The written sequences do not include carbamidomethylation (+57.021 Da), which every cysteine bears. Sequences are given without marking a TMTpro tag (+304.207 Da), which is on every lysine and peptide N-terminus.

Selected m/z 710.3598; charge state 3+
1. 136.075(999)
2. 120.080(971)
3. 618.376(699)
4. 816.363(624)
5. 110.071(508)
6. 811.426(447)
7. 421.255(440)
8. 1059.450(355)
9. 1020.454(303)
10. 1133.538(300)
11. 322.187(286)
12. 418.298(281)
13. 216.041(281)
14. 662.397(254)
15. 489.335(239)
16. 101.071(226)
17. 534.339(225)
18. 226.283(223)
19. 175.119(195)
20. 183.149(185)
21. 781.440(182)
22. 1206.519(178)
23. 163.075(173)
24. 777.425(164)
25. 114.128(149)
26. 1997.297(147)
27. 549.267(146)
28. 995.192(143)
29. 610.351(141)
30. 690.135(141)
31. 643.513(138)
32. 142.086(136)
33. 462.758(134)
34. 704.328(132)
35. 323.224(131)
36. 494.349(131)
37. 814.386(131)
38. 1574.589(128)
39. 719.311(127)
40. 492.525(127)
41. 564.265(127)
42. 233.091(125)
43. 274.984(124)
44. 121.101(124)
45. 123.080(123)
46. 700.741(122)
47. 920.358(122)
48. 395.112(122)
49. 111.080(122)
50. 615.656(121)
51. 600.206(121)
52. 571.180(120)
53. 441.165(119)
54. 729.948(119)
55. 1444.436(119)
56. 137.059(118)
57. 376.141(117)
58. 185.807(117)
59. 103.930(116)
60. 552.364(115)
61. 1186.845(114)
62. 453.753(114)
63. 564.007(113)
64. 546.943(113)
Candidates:
  IAEYSQLY(+79.97)DQIVFR | 99%
Modified residues: phosphorylation on Y8
Formula: C89[13C]7H147N20[15N]2O30P
Error: +0.4 ppm
Matched intensity: 45%
Bonds covered: 12 of 13
Protein match: Pleckstrin homology domain-containing family G member 1 (PLEKHG1, Q9ULL1)
Species: Homo sapiens
What each peak is: [(175.119, "y1"), (322.187, "y2"), (421.255, "y3"), (534.339, "y4"), (662.397, "y5"), (777.425, "y6"), (1020.454, "y7"), (1133.538, "y8"), (418.298, "b1"), (489.335, "b2"), (618.376, "b3"), (781.440, "b4"), (600.206, "internal QLY(+79.97)D"), (101.071, "imm. Q"), (120.080, "imm. F"), (136.075, "imm. Y"), (216.041, "imm. Y(ph)")]

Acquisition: The biological source of the sample is Homo sapiens. Conditions of this sample: material: cultured cancer cells; medium: RPMI-1640 with 10% FBS; extract: phosphotyrosine peptide immunoprecipitation then Fe-NTA enrichment. Digestion was done with trypsin. Spectra were acquired by HCD fragmentation; the instrument was Orbitrap Exploris 480.